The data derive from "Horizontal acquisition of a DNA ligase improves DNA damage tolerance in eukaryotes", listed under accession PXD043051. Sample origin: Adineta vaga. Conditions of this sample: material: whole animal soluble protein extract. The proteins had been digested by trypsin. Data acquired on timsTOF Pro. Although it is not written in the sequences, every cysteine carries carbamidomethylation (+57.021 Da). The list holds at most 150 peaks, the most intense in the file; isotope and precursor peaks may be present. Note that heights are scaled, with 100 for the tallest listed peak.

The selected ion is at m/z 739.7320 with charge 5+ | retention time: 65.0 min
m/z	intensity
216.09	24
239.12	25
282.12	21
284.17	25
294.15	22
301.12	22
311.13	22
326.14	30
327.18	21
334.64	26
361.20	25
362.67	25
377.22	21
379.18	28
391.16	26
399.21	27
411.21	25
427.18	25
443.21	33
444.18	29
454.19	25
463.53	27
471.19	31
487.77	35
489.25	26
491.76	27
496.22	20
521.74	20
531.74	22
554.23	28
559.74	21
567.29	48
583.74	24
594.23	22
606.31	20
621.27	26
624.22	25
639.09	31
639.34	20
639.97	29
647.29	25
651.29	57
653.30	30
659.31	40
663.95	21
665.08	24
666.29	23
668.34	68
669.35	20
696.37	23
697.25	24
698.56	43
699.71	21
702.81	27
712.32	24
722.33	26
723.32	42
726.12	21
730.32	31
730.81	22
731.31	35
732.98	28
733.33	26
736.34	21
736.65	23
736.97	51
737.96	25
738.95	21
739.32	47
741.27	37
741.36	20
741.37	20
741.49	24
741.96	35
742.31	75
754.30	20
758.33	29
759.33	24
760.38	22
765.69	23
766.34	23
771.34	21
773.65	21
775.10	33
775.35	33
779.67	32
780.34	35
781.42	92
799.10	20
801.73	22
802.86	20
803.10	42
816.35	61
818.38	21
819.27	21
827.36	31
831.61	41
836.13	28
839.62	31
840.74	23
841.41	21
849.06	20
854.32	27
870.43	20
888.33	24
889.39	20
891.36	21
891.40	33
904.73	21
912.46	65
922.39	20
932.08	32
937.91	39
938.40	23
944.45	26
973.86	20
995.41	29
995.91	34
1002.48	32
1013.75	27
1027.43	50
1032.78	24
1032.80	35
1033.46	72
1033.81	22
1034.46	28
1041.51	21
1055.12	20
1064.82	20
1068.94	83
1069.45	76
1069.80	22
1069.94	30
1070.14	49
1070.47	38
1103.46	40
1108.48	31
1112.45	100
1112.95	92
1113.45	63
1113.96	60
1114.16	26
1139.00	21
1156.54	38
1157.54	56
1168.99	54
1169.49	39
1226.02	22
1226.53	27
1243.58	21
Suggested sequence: ENLNQGFTHGFLLSFDNEQDRDTYMAHDDHK
Confidence: good
Elemental formula: C159H228N46O55S
Theoretical neutral mass: 3693.6179 Da
Intensity explained: 24%
Precursor neutral mass: 3693.624 Da
Order taken from the database: E1-Q5, G6-L12, N17-E18, Q19-D20, R21-Y24, H27-D28, H30-K31
Peak assignments:
- y2, 284.17
- y3, 399.21
- y5, 651.29
- y5++, 326.14
- y6, 722.33
- y7++, 427.18
- y11+++, 463.53
- y13++, 816.35
- y15++, 937.91
- y16++, 995.41
- y16+++, 663.95
- y17++, 1068.94
- y18++, 1112.45
- y18+++, 741.96
- y19++, 1168.99
- y19+++, 779.67
- y26+++, 1032.80
- y4-H2O, 496.22
- y18-H2O++, 1103.46
- b4-NH3, 454.19
- a2, 216.09
- prec-NH3^5, 736.34
- int GFTH, 443.21
- y16++ iso1, 995.91
- y18++ iso1, 1112.95
- y18++ iso2, 1113.45
- y18++ iso3, 1113.96
- y19++ iso1, 1169.49
Likely interfering peptide: SSFDEMITGTSFR, charge 2, m/z 739.34; its peaks: y5 567.29, y6 668.34, b6 697.25, y7 781.42, y9 1041.51, b10 1069.45, y10 1156.54